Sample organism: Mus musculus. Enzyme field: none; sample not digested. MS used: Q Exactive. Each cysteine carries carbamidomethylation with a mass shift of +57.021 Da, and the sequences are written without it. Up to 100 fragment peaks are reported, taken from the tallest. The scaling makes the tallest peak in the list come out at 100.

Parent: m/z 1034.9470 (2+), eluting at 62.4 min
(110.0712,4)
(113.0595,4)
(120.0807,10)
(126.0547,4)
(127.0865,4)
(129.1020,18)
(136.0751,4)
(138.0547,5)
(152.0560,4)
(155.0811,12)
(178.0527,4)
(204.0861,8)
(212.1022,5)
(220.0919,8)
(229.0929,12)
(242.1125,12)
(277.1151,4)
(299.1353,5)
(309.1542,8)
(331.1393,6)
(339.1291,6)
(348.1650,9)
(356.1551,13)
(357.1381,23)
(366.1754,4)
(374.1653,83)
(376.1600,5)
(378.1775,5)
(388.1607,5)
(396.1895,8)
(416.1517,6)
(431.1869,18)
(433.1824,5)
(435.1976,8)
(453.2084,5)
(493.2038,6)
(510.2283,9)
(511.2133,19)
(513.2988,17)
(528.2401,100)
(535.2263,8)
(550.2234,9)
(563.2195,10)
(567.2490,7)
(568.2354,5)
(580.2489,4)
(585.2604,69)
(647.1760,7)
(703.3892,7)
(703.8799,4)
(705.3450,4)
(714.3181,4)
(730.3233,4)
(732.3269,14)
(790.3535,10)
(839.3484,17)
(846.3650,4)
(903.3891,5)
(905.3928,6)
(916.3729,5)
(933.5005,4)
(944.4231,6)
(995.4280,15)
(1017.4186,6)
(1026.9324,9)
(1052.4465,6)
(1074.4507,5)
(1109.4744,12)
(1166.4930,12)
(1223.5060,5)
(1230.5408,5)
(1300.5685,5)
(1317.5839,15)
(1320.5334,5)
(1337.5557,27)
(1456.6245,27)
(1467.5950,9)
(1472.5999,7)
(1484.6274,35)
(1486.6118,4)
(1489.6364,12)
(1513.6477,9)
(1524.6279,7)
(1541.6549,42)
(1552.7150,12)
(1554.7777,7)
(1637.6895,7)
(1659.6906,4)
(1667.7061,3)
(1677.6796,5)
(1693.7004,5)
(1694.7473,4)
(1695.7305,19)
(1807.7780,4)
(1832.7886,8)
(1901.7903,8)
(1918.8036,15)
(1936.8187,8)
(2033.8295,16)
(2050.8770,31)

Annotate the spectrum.
y2 = 220.0919, y3 = 277.1151, y4 = 374.1653, y5 = 431.1869, y6 = 528.2401, y7 = 585.2604, y8 = 732.3269, y9 = 846.3650, y10 = 903.3891, y12 = 1017.4186, y13 = 1074.4507, y14 = 1230.5408, y15 = 1317.5839, y17 = 1489.6364, y19 = 1693.7004, b3 = 229.0929, b4 = 376.1600, b5 = 433.1824, b6 = 580.2489, b10 = 995.4280, b11 = 1052.4465, b12 = 1109.4744, b13 = 1166.4930, b14 = 1223.5060, b15 = 1337.5557, b16 = 1484.6274, b17 = 1541.6549, b19 = 1695.7305, b22 = 1936.8187, y4-H2O = 356.1551, y4-NH3 = 357.1381, y6-H2O = 510.2283, y6-NH3 = 511.2133, y7-H2O = 567.2490, y7-NH3 = 568.2354, y8-H2O = 714.3181, y15-NH3 = 1300.5685, y17-NH3 = 1472.5999, b5-NH3 = 416.1517, b6-NH3 = 563.2195, b15-NH3 = 1320.5334, b16-NH3 = 1467.5950, b17-NH3 = 1524.6279, b21-NH3 = 1832.7886, b22-H2O = 1918.8036, a4 = 348.1650, a16 = 1456.6245, a17 = 1513.6477, int GP-CO = 127.0865, int GP = 155.0811, int GPG = 212.1022, int PGS = 242.1125, int GPGS = 299.1353, int GPGP = 309.1542, imm F = 120.0807

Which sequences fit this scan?
GGNFGFGDSRGGGGNFGPGPGSN
Chance of being right: 99%

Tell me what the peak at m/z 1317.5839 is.
The ion y15 accounts for m/z 1317.5839: the last 15 residues (SRGGGGNFGPGPGSN), charge 1+.

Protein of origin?
Heterogeneous nuclear ribonucleoproteins A2/B1 (Hnrnpa2b1, O88569), residues 204 to 226.

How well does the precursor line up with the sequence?
Error in ppm: +0.5 (calculated m/z 1034.9464).